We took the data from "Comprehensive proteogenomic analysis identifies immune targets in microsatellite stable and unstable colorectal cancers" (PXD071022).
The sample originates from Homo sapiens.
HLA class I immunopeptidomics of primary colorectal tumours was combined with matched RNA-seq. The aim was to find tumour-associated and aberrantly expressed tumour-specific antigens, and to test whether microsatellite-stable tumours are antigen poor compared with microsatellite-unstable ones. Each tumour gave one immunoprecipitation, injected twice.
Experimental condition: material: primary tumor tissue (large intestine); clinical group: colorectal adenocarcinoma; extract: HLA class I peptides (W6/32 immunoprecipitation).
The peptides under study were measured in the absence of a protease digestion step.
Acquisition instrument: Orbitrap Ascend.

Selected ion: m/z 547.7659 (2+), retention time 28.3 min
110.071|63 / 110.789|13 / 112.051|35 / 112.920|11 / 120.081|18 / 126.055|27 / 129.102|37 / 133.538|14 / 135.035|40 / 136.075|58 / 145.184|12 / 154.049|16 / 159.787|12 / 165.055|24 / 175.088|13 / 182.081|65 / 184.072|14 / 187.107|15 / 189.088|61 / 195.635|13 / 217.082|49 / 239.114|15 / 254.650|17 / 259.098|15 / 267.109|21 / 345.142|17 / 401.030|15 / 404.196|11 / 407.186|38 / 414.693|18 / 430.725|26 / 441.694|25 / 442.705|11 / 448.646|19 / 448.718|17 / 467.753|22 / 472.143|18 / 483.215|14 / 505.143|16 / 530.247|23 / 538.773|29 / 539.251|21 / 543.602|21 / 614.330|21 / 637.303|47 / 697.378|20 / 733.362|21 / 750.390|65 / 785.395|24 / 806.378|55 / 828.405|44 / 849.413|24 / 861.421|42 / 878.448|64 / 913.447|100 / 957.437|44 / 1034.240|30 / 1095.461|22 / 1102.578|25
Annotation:
* 182.081 = y1+
* 637.303 = y5+
* 750.390 = y6+
* 878.448 = y7+
* 217.082 = b2+
* 345.142 = b3+
* 614.330 = b5+
* 785.395 = b7+
* 913.447 = b8+
* 733.362 = y6-NH3+
* 861.421 = y7-NH3+
* 448.718 = b8-NH3++
* 189.088 = a2+
* 539.251 = parent-NH3++
* 136.075 = Y immonium
Best hit: SEQLRNGQY - 0.99
Modified residues: none | Theoretical neutral mass: 1093.5152 Da | Error: +1.8 ppm | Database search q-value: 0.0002 | From protein: Chondroitin sulfate N-acetylgalactosaminyltransferase 1 (CSGALNACT1, Q8TDX6) | Location: 90-98 | Neutral mass: 1093.517 Da | Order taken from the database: S1-E2, N6-G7